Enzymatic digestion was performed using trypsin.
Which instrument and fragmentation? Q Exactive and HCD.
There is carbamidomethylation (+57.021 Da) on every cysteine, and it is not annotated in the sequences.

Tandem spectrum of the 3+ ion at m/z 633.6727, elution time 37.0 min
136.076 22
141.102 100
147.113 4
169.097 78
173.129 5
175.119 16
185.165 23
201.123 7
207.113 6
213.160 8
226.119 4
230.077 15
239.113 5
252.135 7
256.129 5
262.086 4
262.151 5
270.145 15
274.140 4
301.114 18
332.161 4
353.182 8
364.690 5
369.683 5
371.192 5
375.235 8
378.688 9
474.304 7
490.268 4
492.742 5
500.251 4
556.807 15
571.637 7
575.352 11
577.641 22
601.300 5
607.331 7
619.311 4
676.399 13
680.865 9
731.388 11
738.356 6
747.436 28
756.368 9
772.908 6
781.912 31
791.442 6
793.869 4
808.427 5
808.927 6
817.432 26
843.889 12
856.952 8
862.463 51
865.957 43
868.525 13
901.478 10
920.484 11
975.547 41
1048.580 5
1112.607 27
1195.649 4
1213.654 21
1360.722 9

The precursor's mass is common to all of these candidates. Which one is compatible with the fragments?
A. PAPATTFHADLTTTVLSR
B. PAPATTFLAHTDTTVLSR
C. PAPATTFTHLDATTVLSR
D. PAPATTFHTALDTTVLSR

C fits best.

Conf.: near certain, 99%
Annotated peaks: 175.119 = y1 +R, 262.151 = y2 +S, 375.235 = y3 +L, 474.304 = y4 +V, 575.352 = y5 +T, 676.399 = y6 +T, 747.436 = y7 +A, 862.463 = y8 +D, 975.547 = y9 +L, 1112.607 = y10 +H, 556.807 = y10++, 1213.654 = y11 +T, 607.331 = y11++, 1360.722 = y12 +F, 680.865 = y12++, 731.388 = y13++ +T, 781.912 = y14++ +T, 817.432 = y15++ +A, 865.957 = y16++ +P, 577.641 = y16+++, 901.478 = y17++ +A, 169.097 = b2 +PA, 1195.649 = y11-H2O, 772.908 = y14-H2O++, 808.427 = y15-H2O++, 856.952 = y16-H2O++, 141.102 = a2, 173.129 = int(TV-CO), 185.165 = int(VL-CO), 201.123 = int(TV), 213.160 = int(VL), 239.113 = int(TH), 252.135 = int(PAT-H2O), 256.129 = int(ATT-H2O), 270.145 = int(PAT), 274.140 = int(ATT), 371.192 = int(PATT), 619.311 = int(PATTFT), 808.927 = y15-H2O++ M+1